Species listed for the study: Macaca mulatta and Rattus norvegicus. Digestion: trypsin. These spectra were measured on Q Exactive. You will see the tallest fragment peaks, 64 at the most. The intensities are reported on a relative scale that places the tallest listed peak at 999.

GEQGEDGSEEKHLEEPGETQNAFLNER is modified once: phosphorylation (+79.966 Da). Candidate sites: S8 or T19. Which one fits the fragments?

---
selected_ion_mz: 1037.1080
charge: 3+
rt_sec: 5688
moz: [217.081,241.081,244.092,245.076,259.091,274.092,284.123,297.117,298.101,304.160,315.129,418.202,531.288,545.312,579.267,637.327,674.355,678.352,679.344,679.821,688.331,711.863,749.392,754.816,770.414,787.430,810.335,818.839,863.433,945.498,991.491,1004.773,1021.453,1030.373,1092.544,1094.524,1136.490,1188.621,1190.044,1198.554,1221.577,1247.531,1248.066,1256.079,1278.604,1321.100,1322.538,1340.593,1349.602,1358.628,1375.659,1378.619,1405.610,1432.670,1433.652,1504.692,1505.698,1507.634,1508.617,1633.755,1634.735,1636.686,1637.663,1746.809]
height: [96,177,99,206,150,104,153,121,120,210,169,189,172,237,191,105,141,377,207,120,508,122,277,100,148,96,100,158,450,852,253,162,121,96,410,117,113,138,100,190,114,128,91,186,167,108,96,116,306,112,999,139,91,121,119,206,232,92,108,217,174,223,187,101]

GEQGEDGS(+79.97)EEKHLEEPGETQNAFLNER, modified at S8. Supporting ion data: y12++ at 688.331, y9+ at 1092.544 and y12+ at 1375.659. Fit: S8, not T19.

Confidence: secure
Explained peaks: 1375.659 (y12+) | 688.331 (y12++) | 863.433 (y7+) | 1092.544 (y9+) | 678.352 (y5+) | 749.392 (y6+) | 991.491 (y8+) | 1505.698 (y13+ 13C) | 1636.686 (b15-H3PO4+) | 1633.755 (y14+) | 304.160 (y2+) | 245.076 (int. ED) | 1504.692 (y13+) | 1198.554 (y21-H3PO4++) | 418.202 (y3+) | 1256.079 (y22-H3PO4++) | 241.081 (int. EE-H2O) | 531.288 (y4+) | 315.129 (b3+) | 1278.604 (y11+) | 818.839 (b15-H3PO4++) | 284.123 (int. EPG) | 259.091 (int. EE) | 1247.531 (y21++) | 297.117 (b3-H2O+) | 679.821 (y12-NH3++) | 298.101 (b3-NH3+) | 1221.577 (y10+) | 1358.628 (y12-NH3+) | 1746.809 (y15+) | 244.092 (int. NE) | 217.081 (int. ED-CO) | 1507.634 (b14-H3PO4+)